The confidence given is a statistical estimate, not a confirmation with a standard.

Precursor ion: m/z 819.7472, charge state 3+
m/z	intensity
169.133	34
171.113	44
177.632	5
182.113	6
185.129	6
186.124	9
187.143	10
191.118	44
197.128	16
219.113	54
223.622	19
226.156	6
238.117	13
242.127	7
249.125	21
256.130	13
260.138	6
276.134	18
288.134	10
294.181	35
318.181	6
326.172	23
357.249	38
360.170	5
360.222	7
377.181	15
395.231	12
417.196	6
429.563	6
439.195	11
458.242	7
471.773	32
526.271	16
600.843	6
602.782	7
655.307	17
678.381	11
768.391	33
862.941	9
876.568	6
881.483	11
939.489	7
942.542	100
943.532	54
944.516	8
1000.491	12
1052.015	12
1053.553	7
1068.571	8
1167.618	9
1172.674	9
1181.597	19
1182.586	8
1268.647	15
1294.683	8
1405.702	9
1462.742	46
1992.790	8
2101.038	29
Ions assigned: b2 171.113, y2 294.181, internal TFQ 377.181, y3 395.231, internal FQY 439.195, b4 458.242, y4 526.271, y5 655.307, y6 768.391, y15++ 862.941, y7 881.483, y17++ 1000.491, y9 1053.553, y10 1167.618, y11 1268.647, y12 1405.702, y13 1462.742, y18 2101.038
Proposed sequence: VAWTFQYVGHTNTALLEMTFK
Reliability: 99%
Modifications: none | Precursor mass error: -0.0 ppm | Backbone bonds with an ion: 15 of 20 | From protein: Putative rhodanese sulfurtransferase (NVIE_025130, A0A060HUL3) | Protein positions: 129-149 | Taxon: Nitrososphaera viennensis

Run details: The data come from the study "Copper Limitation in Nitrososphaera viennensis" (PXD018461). The sample material stems from Nitrososphaera viennensis EN76. Experimental condition: strain: EN76; material: cells; treatment: copper limitation (TETA chelator); time: 13 days; extract: TRIzol protein extract. The peptides result from digestion with trypsin. Instrument = Q Exactive Plus. Where isotope peaks gave a fragment's charge, it was converted to its singly charged m/z.